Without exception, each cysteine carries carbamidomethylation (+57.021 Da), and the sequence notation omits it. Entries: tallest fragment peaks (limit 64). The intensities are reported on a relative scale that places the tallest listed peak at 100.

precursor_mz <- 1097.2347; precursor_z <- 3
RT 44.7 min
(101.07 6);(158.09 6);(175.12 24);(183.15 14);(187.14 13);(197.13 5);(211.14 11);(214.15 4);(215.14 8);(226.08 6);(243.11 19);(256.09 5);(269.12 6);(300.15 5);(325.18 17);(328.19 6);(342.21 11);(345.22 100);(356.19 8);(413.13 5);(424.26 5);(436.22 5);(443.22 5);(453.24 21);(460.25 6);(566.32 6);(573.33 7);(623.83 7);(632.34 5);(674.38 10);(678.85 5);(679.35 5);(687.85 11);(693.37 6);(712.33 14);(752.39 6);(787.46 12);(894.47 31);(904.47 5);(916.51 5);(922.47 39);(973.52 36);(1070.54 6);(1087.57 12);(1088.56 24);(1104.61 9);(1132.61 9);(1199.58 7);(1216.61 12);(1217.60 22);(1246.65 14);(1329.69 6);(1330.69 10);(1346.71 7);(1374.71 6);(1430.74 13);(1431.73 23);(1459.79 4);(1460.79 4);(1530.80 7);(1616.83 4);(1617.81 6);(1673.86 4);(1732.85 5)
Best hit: AGTGPDGRPIPLNQLADSVTIENGELTLDGLR [99%]
Matched intensity: 80% | Bond coverage: 19 of 31
Annotation: 345.22 -> y3, 922.47 -> b10, 973.52 -> y9, 894.47 -> a10, 175.12 -> y1, 453.24 -> int PLNQ, 243.11 -> int NQ, 325.18 -> int PLN, 1246.65 -> b13, 712.33 -> b8, 183.15 -> int PI-CO, 187.14 -> int TI-CO, 1430.74 -> y13, 1216.61 -> y11, 1087.57 -> y10, 787.46 -> y7, 211.14 -> int PI, 687.85 -> b14^2, 674.38 -> y6, 1104.61 -> a12, 1132.61 -> b12, 356.19 -> int LNQ, 215.14 -> int TI, 1199.58 -> y11-NH3, 573.33 -> y5, 1346.71 -> a14, 1530.80 -> y29^2, 623.83 -> b13^2, 1374.71 -> b14, 1070.54 -> y10-NH3, 269.12 -> b4-H2O, 158.09 -> y1-NH3, 460.25 -> y4, 1329.69 -> y12, 101.07 -> a2, 566.32 -> int PLNQL, 328.19 -> y3-NH3, 916.51 -> y8, 197.13 -> int TI-H2O, 679.35 -> b14-NH3^2, 904.47 -> b10-H2O, 300.15 -> int LAD, 678.85 -> b14-H2O^2, 424.26 -> int GRPI, 443.22 -> y4-NH3, 1673.86 -> b17, 1616.83 -> y15

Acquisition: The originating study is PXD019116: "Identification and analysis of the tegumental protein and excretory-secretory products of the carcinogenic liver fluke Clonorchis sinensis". Species listed for the study: Rattus norvegicus and Clonorchis sinensis. Sample conditions: time: adult stage. Proteolytic enzyme: trypsin. Spectrometer: LTQ Orbitrap Elite.